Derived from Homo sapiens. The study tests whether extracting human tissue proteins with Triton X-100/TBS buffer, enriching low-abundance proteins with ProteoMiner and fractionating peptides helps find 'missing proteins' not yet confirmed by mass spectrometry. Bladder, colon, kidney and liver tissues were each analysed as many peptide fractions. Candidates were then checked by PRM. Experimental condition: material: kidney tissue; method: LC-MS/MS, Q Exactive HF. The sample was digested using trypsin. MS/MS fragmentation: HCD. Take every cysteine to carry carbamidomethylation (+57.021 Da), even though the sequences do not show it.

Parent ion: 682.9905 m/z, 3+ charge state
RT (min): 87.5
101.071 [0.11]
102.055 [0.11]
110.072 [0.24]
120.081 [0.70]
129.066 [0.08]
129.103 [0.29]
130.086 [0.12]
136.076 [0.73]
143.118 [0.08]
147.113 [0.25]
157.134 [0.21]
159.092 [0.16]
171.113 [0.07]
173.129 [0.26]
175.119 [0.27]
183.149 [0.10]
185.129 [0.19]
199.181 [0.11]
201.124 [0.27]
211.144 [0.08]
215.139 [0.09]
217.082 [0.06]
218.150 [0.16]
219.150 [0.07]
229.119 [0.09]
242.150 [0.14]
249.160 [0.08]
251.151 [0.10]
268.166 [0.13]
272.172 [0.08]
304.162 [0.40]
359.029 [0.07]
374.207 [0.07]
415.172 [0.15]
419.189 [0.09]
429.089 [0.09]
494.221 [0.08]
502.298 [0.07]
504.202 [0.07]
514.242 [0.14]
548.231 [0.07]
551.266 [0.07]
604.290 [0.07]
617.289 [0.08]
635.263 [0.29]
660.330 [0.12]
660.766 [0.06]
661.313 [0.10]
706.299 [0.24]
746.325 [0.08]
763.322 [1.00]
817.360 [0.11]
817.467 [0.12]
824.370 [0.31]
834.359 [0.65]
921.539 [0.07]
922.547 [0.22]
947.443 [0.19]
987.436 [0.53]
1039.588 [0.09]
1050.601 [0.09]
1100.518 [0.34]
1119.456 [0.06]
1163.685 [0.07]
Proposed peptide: NYHVFYYLLAGASEDER, 99%
Modifications: none
Elemental formula: C94H131N23O29
Monoisotopic mass: 2045.9483 Da
Protein: Unconventional myosin-IXa (MYO9A, B2RTY4)
Protein positions: 334-350
Organism: Homo sapiens
Observed mass: 2045.950 Da
Stretches of unproven order: N1-H3
Fragment ions:
ion	m/z
int AG-CO	101.071
imm E	102.055
imm H	110.072
imm F	120.081
int AG	129.066
imm Y	136.076
int LA-CO	157.134
y1	175.119
int LA	185.129
int SE	217.082
int LAG	242.150
y2	304.162
b3	415.172
y3	419.189
b7(2+)	494.221
b4	514.242
y4	548.231
y5	635.263
b5	661.313
y6	706.299
y7	763.322
b6	824.370
y8	834.359
y9	947.443
b7	987.436
b8	1100.518